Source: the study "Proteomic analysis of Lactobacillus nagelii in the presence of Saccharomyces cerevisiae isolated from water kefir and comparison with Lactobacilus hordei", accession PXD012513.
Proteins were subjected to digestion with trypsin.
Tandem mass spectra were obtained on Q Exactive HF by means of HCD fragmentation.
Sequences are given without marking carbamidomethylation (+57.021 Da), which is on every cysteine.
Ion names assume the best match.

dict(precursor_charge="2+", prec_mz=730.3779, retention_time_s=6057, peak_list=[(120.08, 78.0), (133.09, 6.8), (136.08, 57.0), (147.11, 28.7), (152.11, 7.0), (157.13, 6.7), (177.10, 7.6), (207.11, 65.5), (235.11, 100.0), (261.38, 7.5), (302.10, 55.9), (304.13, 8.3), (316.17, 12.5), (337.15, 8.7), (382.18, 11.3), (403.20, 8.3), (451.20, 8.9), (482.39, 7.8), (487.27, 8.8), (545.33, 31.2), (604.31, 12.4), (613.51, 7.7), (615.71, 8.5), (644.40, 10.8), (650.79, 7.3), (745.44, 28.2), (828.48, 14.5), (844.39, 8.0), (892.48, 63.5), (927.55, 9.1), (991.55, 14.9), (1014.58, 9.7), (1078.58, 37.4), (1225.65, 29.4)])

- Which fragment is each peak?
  {"immonium F": 120.08, "immonium Y": 136.08, "y1": 147.11, "a2": 207.11, "b2": 235.11, "b3": 382.18, "b4-18": 451.20, "y9-18^2+": 487.27, "y5": 545.33, "y6": 644.40, "y7": 745.44, "y8-64": 828.48, "y8": 892.48, "y9-64": 927.55, "y9": 991.55, "y10-64": 1014.58, "y10": 1078.58, "y11": 1225.65}

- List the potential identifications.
  #1 YAFSVM(ox)TVGDILK - 0.99

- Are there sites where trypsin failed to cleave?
  No missed sites.

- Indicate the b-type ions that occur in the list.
  b2 and b3.

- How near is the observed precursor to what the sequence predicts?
  Calculation gives m/z 730.3787, hence an error of -1.1 ppm.

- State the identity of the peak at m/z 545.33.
  Ion y5 is the peak at m/z 545.33: the last 5 residues (GDILK), charge 1+.